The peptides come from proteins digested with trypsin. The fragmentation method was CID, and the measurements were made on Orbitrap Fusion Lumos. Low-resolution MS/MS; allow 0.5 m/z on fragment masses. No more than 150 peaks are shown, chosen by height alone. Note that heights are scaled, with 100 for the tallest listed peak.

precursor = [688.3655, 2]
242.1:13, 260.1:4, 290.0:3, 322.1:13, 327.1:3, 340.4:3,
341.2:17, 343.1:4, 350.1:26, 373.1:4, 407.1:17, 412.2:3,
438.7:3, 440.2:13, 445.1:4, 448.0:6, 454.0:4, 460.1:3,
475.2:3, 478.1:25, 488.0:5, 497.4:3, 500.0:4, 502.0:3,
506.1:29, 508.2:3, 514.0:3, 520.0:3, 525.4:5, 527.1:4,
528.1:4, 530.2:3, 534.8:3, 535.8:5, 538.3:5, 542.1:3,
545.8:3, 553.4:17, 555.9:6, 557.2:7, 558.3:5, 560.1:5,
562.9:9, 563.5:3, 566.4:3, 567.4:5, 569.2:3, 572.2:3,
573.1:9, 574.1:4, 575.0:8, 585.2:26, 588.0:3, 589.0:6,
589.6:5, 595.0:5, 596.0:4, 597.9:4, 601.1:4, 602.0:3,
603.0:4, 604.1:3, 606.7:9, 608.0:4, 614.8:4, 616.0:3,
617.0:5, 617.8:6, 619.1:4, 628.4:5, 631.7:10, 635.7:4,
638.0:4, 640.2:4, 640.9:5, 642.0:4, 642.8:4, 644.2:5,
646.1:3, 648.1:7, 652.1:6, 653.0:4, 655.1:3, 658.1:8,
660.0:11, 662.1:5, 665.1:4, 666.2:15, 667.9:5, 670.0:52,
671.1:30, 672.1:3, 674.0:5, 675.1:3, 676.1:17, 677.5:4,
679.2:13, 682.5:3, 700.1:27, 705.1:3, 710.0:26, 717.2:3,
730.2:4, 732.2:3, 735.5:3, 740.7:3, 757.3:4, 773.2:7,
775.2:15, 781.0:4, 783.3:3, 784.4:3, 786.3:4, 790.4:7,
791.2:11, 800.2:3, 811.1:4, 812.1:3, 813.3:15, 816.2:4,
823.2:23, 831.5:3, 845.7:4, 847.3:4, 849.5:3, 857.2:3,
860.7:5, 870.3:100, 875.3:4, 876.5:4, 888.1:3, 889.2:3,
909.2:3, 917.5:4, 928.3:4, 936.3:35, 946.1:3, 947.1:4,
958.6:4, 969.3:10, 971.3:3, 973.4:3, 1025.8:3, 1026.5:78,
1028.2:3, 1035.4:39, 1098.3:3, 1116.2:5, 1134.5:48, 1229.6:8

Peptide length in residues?
12 residues long.

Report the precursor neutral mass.
1374.716 Da. Working: subtract the proton mass 1.00728 from the m/z, then multiply by 2.

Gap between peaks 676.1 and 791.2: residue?
A gap of 115.1 fits aspartate (D), residue mass 115.0.

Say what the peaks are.
373.1 → y3 +IIK
585.2 → y5 +PD
700.1 → y6 +D
813.3 → y7 +I
870.3 → y8 +G
969.3 → y9 +V
1026.5 → y10 +G
606.7 → y11++ +W
350.1 → b2 +YW
506.1 → b4 +GV
676.1 → b6 +GI
791.2 → b7 +D
242.1 → y2-H2O
658.1 → b6-H2O
773.2 → b7-H2O
322.1 → a2
478.1 → a4
407.1 → b3 or y7++
679.2 → precursor-H2O++

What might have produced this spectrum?
YWGVGIDPDIIK [99%]

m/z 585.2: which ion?
The signal at m/z 585.2 corresponds to y5, namely the last 5 residues (PDIIK), charge 1+.

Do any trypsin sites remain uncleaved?
No site was missed.